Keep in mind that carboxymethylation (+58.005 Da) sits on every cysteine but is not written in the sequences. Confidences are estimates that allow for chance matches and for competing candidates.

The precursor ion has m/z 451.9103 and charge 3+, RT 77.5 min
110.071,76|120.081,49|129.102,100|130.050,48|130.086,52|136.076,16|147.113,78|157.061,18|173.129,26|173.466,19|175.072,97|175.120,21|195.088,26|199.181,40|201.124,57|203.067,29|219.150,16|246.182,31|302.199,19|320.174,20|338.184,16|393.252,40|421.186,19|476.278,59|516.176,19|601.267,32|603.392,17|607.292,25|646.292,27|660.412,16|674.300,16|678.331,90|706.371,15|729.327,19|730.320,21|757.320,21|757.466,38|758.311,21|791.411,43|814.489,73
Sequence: DSSIHGPGPIFVK
ID confidence: 99%
Runners-up: none found
Monoisotopic mass: 1352.7089 Da; Intensity explained: 63%; Bond coverage: 9 of 12; Source protein: Partitioning defective 3 homolog B (PARD3B, Q8TEW8); Residues: 401-413; Precursor neutral mass: 1352.709 Da; Stretches of unproven order: D1-S2, S3-I4, P9-I10
Ion assignments: 110.07 -> imm. H, 120.08 -> imm. F, 129.10 -> y1-H2O+, 130.09 -> y1-NH3+, 147.11 -> y1+, 173.13 -> internal SI-CO, 175.07 -> a2+, 195.09 -> internal HG, 201.12 -> internal SI, 203.07 -> b2+, 246.18 -> y2+, 302.20 -> y5++, 320.17 -> internal SIH-H2O, 338.18 -> internal SIH, 393.25 -> y3+, 476.28 -> y9++, 603.39 -> y5+, 660.41 -> y6+, 757.47 -> y7+, 814.49 -> y8+

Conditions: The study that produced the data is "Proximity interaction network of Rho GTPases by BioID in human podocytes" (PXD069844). Sample organism: Homo sapiens. The sample: material: immortalized podocytes, streptavidin pulldown; treatment: BioID bait Rac1; genotype: wild type. Proteins were subjected to digestion with trypsin. The mass spectrometer was Orbitrap Fusion.